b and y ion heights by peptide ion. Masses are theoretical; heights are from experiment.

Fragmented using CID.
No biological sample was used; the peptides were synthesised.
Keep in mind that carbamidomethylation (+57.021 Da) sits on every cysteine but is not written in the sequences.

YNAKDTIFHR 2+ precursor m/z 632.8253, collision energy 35
MZ=278.114; I=23; annotation=b2,
MZ=296.640; I=1; annotation=b5^2+,
MZ=312.178; I=10; annotation=y2,
MZ=337.193; I=1; annotation=y5^2+,
MZ=347.164; I=2; annotation=b6^2+,
MZ=349.151; I=12; annotation=b3,
MZ=394.706; I=1; annotation=y6^2+,
MZ=458.754; I=10; annotation=y7^2+,
MZ=459.246; I=37; annotation=y3,
MZ=477.240; I=4; annotation=b8^2+,
MZ=477.246; I=4; annotation=b4,
MZ=494.272; I=32; annotation=y8^2+,
MZ=545.769; I=2; annotation=b9^2+,
MZ=551.294; I=27; annotation=y9^2+,
MZ=572.330; I=14; annotation=y4,
MZ=592.273; I=22; annotation=b5,
MZ=673.378; I=54; annotation=y5,
MZ=693.320; I=4; annotation=b6,
MZ=788.405; I=100; annotation=y6,
MZ=806.404; I=8; annotation=b7,
MZ=916.500; I=32; annotation=y7,
MZ=953.473; I=5; annotation=b8,
MZ=987.537; I=25; annotation=y8,
MZ=1090.532; I=16; annotation=b9,
MZ=1101.580; I=1; annotation=y9

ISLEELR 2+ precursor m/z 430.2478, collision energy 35
MZ=175.119; I=2; annotation=y1,
MZ=201.123; I=29; annotation=b2,
MZ=273.648; I=1; annotation=y4^2+,
MZ=288.203; I=9; annotation=y2,
MZ=314.207; I=1; annotation=b3,
MZ=330.190; I=20; annotation=y5^2+,
MZ=373.706; I=3; annotation=y6^2+,
MZ=417.246; I=13; annotation=y3,
MZ=443.250; I=4; annotation=b4,
MZ=546.288; I=37; annotation=y4,
MZ=572.293; I=4; annotation=b5,
MZ=659.372; I=100; annotation=y5,
MZ=685.377; I=2; annotation=b6,
MZ=746.404; I=42; annotation=y6

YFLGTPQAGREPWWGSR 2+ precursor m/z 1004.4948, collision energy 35
MZ=311.139; I=2; annotation=b2,
MZ=319.172; I=2; annotation=y3,
MZ=424.223; I=2; annotation=b3,
MZ=481.245; I=2; annotation=b4,
MZ=505.252; I=6; annotation=y4,
MZ=537.267; I=2; annotation=y8^2+,
MZ=546.285; I=1; annotation=b10^2+,
MZ=565.778; I=2; annotation=y9^2+,
MZ=582.292; I=1; annotation=b5,
MZ=601.297; I=3; annotation=y10^2+,
MZ=659.333; I=2; annotation=b12^2+,
MZ=665.326; I=1; annotation=y11^2+,
MZ=679.345; I=1; annotation=b6,
MZ=691.331; I=4; annotation=y5,
MZ=713.852; I=26; annotation=y12^2+,
MZ=752.373; I=2; annotation=b13^2+,
MZ=764.376; I=6; annotation=y13^2+,
MZ=788.384; I=100; annotation=y6,
MZ=792.887; I=10; annotation=y14^2+,
MZ=807.404; I=1; annotation=b7,
MZ=845.412; I=3; annotation=b14^2+,
MZ=849.429; I=14; annotation=y15^2+,
MZ=873.923; I=3; annotation=b15^2+,
MZ=878.441; I=2; annotation=b8,
MZ=917.426; I=17; annotation=y7,
MZ=917.439; I=17; annotation=b16^2+,
MZ=922.963; I=7; annotation=y16^2+,
MZ=935.462; I=3; annotation=b9,
MZ=1073.528; I=2; annotation=y8,
MZ=1091.563; I=13; annotation=b10,
MZ=1130.549; I=2; annotation=y9,
MZ=1201.586; I=2; annotation=y10,
MZ=1220.606; I=61; annotation=b11,
MZ=1317.659; I=2; annotation=b12,
MZ=1329.645; I=1; annotation=y11,
MZ=1426.698; I=3; annotation=y12,
MZ=1503.738; I=8; annotation=b13,
MZ=1527.745; I=1; annotation=y13,
MZ=1584.767; I=1; annotation=y14,
MZ=1689.817; I=4; annotation=b14,
MZ=1697.851; I=1; annotation=y15,
MZ=1746.839; I=2; annotation=b15,
MZ=1833.871; I=6; annotation=b16,
MZ=1844.919; I=1; annotation=y16

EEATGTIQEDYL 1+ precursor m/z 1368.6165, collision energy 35
MZ=410.192; I=1; annotation=y3,
MZ=431.177; I=1; annotation=b4,
MZ=488.199; I=1; annotation=b5,
MZ=539.235; I=2; annotation=y4,
MZ=589.246; I=2; annotation=b6,
MZ=667.293; I=35; annotation=y5,
MZ=702.330; I=13; annotation=b7,
MZ=780.377; I=14; annotation=y6,
MZ=830.389; I=14; annotation=b8,
MZ=881.425; I=3; annotation=y7,
MZ=938.447; I=15; annotation=y8,
MZ=959.432; I=21; annotation=b9,
MZ=1039.494; I=38; annotation=y9,
MZ=1074.459; I=52; annotation=b10,
MZ=1110.531; I=36; annotation=y10,
MZ=1237.522; I=100; annotation=b11,
MZ=1239.574; I=3; annotation=y11

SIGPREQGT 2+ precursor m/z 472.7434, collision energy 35
MZ=177.087; I=3; annotation=y2,
MZ=201.123; I=20; annotation=b2,
MZ=256.153; I=1; annotation=b5^2+,
MZ=258.145; I=4; annotation=b3,
MZ=295.648; I=1; annotation=y5^2+,
MZ=305.146; I=1; annotation=y3,
MZ=344.175; I=2; annotation=y6^2+,
MZ=355.198; I=1; annotation=b4,
MZ=372.685; I=100; annotation=y7^2+,
MZ=384.704; I=3; annotation=b7^2+,
MZ=413.214; I=5; annotation=b8^2+,
MZ=429.227; I=2; annotation=y8^2+,
MZ=434.188; I=1; annotation=y4,
MZ=511.299; I=1; annotation=b5,
MZ=590.289; I=1; annotation=y5,
MZ=640.341; I=3; annotation=b6,
MZ=687.342; I=9; annotation=y6,
MZ=744.363; I=84; annotation=y7,
MZ=768.400; I=9; annotation=b7,
MZ=825.421; I=3; annotation=b8,
MZ=857.448; I=1; annotation=y8

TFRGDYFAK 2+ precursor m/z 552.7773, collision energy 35
MZ=218.150; I=17; annotation=y2,
MZ=249.123; I=2; annotation=b2,
MZ=264.644; I=1; annotation=y4^2+,
MZ=289.140; I=1; annotation=b5^2+,
MZ=322.158; I=1; annotation=y5^2+,
MZ=365.218; I=6; annotation=y3,
MZ=370.672; I=1; annotation=b6^2+,
MZ=405.224; I=7; annotation=b3,
MZ=428.719; I=4; annotation=y7^2+,
MZ=444.206; I=4; annotation=b7^2+,
MZ=462.246; I=1; annotation=b4,
MZ=479.725; I=7; annotation=b8^2+,
MZ=502.253; I=2; annotation=y8^2+,
MZ=528.282; I=87; annotation=y4,
MZ=577.273; I=100; annotation=b5,
MZ=643.309; I=1; annotation=y5,
MZ=700.330; I=11; annotation=y6,
MZ=740.336; I=17; annotation=b6,
MZ=856.431; I=3; annotation=y7,
MZ=887.405; I=50; annotation=b7,
MZ=958.442; I=86; annotation=b8,
MZ=1003.500; I=1; annotation=y8

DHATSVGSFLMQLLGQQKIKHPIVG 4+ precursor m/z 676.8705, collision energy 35
MZ=213.093; I=1; annotation=b4^2+,
MZ=217.471; I=1; annotation=y6^3+,
MZ=253.093; I=9; annotation=b2,
MZ=255.166; I=1; annotation=y7^3+,
MZ=288.192; I=1; annotation=y3,
MZ=306.143; I=1; annotation=b6^2+,
MZ=324.130; I=3; annotation=b3,
MZ=340.550; I=1; annotation=y9^3+,
MZ=378.170; I=1; annotation=b8^2+,
MZ=382.245; I=1; annotation=y7^2+,
MZ=383.236; I=2; annotation=y10^3+,
MZ=385.245; I=6; annotation=y4,
MZ=402.244; I=1; annotation=y11^3+,
MZ=425.178; I=3; annotation=b4,
MZ=439.938; I=1; annotation=y12^3+,
MZ=446.292; I=2; annotation=y8^2+,
MZ=451.704; I=5; annotation=b9^2+,
MZ=477.633; I=2; annotation=y13^3+,
MZ=508.246; I=12; annotation=b10^2+,
MZ=510.322; I=1; annotation=y9^2+,
MZ=512.210; I=3; annotation=b5,
MZ=520.319; I=3; annotation=y14^3+,
MZ=522.303; I=3; annotation=y5,
MZ=563.999; I=20; annotation=y15^3+,
MZ=573.766; I=5; annotation=b11^2+,
MZ=574.351; I=10; annotation=y10^2+,
MZ=601.694; I=5; annotation=y16^3+,
MZ=602.862; I=39; annotation=y11^2+,
MZ=611.278; I=7; annotation=b6,
MZ=637.795; I=9; annotation=b12^2+,
MZ=648.000; I=9; annotation=b18^3+,
MZ=650.398; I=12; annotation=y6,
MZ=650.717; I=12; annotation=y17^3+,
MZ=659.404; I=68; annotation=y12^2+,
MZ=668.300; I=17; annotation=b7,
MZ=685.695; I=8; annotation=b19^3+,
MZ=694.337; I=8; annotation=b13^2+,
MZ=698.735; I=5; annotation=y19^3+,
MZ=715.946; I=35; annotation=y13^2+,
MZ=728.393; I=2; annotation=b20^3+,
MZ=731.757; I=2; annotation=y20^3+,
MZ=750.879; I=6; annotation=b14^2+,
MZ=755.332; I=9; annotation=b8,
MZ=760.768; I=7; annotation=y21^3+,
MZ=763.482; I=4; annotation=y7,
MZ=774.079; I=16; annotation=b21^3+,
MZ=779.975; I=57; annotation=y14^2+,
MZ=794.451; I=7; annotation=y22^3+,
MZ=806.430; I=6; annotation=b22^3+,
MZ=818.130; I=17; annotation=y23^3+,
MZ=843.419; I=3; annotation=b16^2+,
MZ=845.495; I=100; annotation=y15^2+,
MZ=863.816; I=1; annotation=y24^3+,
MZ=877.148; I=4; annotation=b24^3+,
MZ=891.577; I=1; annotation=y8,
MZ=902.037; I=43; annotation=y16^2+,
MZ=902.400; I=43; annotation=b9,
MZ=907.449; I=3; annotation=b17^2+,
MZ=971.496; I=3; annotation=b18^2+,
MZ=975.572; I=7; annotation=y17^2+,
MZ=1015.484; I=14; annotation=b10,
MZ=1019.636; I=4; annotation=y9,
MZ=1028.038; I=3; annotation=b19^2+,
MZ=1047.598; I=6; annotation=y19^2+,
MZ=1092.086; I=2; annotation=b20^2+,
MZ=1097.132; I=1; annotation=y20^2+,
MZ=1140.648; I=6; annotation=y21^2+,
MZ=1146.525; I=2; annotation=b11,
MZ=1147.695; I=2; annotation=y10,
MZ=1160.615; I=1; annotation=b21^2+,
MZ=1191.172; I=1; annotation=y22^2+,
MZ=1204.716; I=1; annotation=y11,
MZ=1226.691; I=1; annotation=y23^2+,
MZ=1265.684; I=1; annotation=b23^2+,
MZ=1274.583; I=1; annotation=b12,
MZ=1317.800; I=1; annotation=y12,
MZ=1387.667; I=1; annotation=b13,
MZ=1430.884; I=1; annotation=y13,
MZ=1500.752; I=1; annotation=b14,
MZ=1557.773; I=1; annotation=b15,
MZ=1689.983; I=1; annotation=y15

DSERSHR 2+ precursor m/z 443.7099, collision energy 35
MZ=175.119; I=18; annotation=y1,
MZ=203.066; I=1; annotation=b2,
MZ=278.159; I=15; annotation=y4^2+,
MZ=288.125; I=1; annotation=b5^2+,
MZ=312.178; I=3; annotation=y2,
MZ=332.109; I=1; annotation=b3,
MZ=342.680; I=3; annotation=y5^2+,
MZ=356.654; I=5; annotation=b6^2+,
MZ=386.196; I=100; annotation=y6^2+,
MZ=399.210; I=8; annotation=y3,
MZ=488.210; I=3; annotation=b4,
MZ=555.311; I=1; annotation=y4,
MZ=575.242; I=2; annotation=b5,
MZ=684.354; I=3; annotation=y5,
MZ=712.301; I=24; annotation=b6,
MZ=771.386; I=1; annotation=y6

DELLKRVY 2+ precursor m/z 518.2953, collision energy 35
MZ=182.081; I=4; annotation=y1,
MZ=245.077; I=58; annotation=b2,
MZ=281.150; I=6; annotation=y2,
MZ=283.176; I=1; annotation=y4^2+,
MZ=339.719; I=9; annotation=y5^2+,
MZ=358.161; I=50; annotation=b3,
MZ=378.224; I=10; annotation=b6^2+,
MZ=396.261; I=100; annotation=y6^2+,
MZ=427.758; I=27; annotation=b7^2+,
MZ=437.251; I=81; annotation=y3,
MZ=460.782; I=94; annotation=y7^2+,
MZ=471.245; I=10; annotation=b4,
MZ=565.346; I=91; annotation=y4,
MZ=599.340; I=1; annotation=b5,
MZ=678.430; I=84; annotation=y5,
MZ=755.441; I=11; annotation=b6,
MZ=791.514; I=31; annotation=y6,
MZ=854.509; I=4; annotation=b7

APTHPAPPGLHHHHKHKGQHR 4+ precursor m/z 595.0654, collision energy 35
MZ=169.097; I=1; annotation=b2,
MZ=175.119; I=1; annotation=y1,
MZ=204.106; I=1; annotation=b4^2+,
MZ=209.122; I=1; annotation=y5^3+,
MZ=249.133; I=1; annotation=y4^2+,
MZ=270.145; I=1; annotation=b3,
MZ=288.150; I=1; annotation=b6^2+,
MZ=312.178; I=1; annotation=y2,
MZ=313.180; I=1; annotation=y5^2+,
MZ=343.193; I=1; annotation=y8^3+,
MZ=381.710; I=13; annotation=y6^2+,
MZ=385.203; I=1; annotation=b8^2+,
MZ=388.880; I=4; annotation=y9^3+,
MZ=405.212; I=1; annotation=b12^3+,
MZ=407.204; I=10; annotation=b4,
MZ=413.714; I=1; annotation=b9^2+,
MZ=434.566; I=3; annotation=y10^3+,
MZ=440.236; I=1; annotation=y3,
MZ=445.757; I=3; annotation=y7^2+,
MZ=470.256; I=1; annotation=b10^2+,
MZ=480.252; I=9; annotation=y11^3+,
MZ=497.258; I=10; annotation=y4,
MZ=504.257; I=1; annotation=b5,
MZ=514.286; I=6; annotation=y8^2+,
MZ=517.947; I=1; annotation=y12^3+,
MZ=536.954; I=1; annotation=y13^3+,
MZ=538.785; I=6; annotation=b11^2+,
MZ=539.283; I=6; annotation=b15^3+,
MZ=569.305; I=5; annotation=y14^3+,
MZ=575.294; I=5; annotation=b6,
MZ=582.816; I=8; annotation=y9^2+,
MZ=584.970; I=1; annotation=b16^3+,
MZ=601.656; I=97; annotation=y15^3+,
MZ=607.315; I=2; annotation=b12^2+,
MZ=625.335; I=15; annotation=y16^3+,
MZ=625.353; I=15; annotation=y5,
MZ=627.668; I=1; annotation=b17^3+,
MZ=651.345; I=21; annotation=y10^2+,
MZ=657.686; I=100; annotation=y17^3+,
MZ=672.346; I=1; annotation=b7,
MZ=675.844; I=3; annotation=b13^2+,
MZ=689.361; I=1; annotation=b19^3+,
MZ=703.372; I=7; annotation=y18^3+,
MZ=719.875; I=2; annotation=y11^2+,
MZ=735.048; I=10; annotation=b20^3+,
MZ=737.055; I=3; annotation=y19^3+,
MZ=744.374; I=6; annotation=b14^2+,
MZ=762.412; I=9; annotation=y6,
MZ=769.399; I=1; annotation=b8,
MZ=769.406; I=1; annotation=y20^3+,
MZ=776.417; I=2; annotation=y12^2+,
MZ=804.928; I=3; annotation=y13^2+,
MZ=808.421; I=12; annotation=b15^2+,
MZ=826.421; I=1; annotation=b9,
MZ=853.454; I=13; annotation=y14^2+,
MZ=876.951; I=1; annotation=b16^2+,
MZ=890.507; I=2; annotation=y7,
MZ=901.980; I=14; annotation=y15^2+,
MZ=937.499; I=2; annotation=y16^2+,
MZ=939.505; I=4; annotation=b10,
MZ=986.025; I=9; annotation=y17^2+,
MZ=1027.566; I=1; annotation=y8,
MZ=1033.538; I=1; annotation=b19^2+,
MZ=1076.564; I=1; annotation=b11,
MZ=1164.625; I=1; annotation=y9,
MZ=1213.623; I=1; annotation=b12